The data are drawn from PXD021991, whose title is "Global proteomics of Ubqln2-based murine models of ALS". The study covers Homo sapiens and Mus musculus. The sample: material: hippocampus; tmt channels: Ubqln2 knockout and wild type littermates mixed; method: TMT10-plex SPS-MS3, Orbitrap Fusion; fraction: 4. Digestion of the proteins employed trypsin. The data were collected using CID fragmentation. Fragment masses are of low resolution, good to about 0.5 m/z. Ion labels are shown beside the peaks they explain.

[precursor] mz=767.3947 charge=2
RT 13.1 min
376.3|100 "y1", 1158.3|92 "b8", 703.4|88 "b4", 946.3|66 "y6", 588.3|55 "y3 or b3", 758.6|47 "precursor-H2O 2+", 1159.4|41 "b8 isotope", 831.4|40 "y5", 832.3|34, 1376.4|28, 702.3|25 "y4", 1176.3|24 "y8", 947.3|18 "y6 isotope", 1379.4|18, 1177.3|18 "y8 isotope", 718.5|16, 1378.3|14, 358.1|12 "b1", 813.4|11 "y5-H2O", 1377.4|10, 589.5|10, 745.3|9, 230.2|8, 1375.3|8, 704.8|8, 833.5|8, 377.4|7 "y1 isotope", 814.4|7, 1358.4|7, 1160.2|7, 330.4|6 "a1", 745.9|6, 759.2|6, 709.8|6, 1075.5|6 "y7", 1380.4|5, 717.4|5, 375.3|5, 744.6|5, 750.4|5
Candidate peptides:
* [+229.1629]-QTEDENPDK[+229.1629], secure
Formula: C58[13C]8H106N14[15N]2O25
Theoretical neutral mass: 1532.7724 Da
Explained intensity: 73%
Bonds covered: 6 of 8
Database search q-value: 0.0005
Source protein: DmX-like protein 1 (Dmxl1, Q6PNC0)
Protein's organism: Mus musculus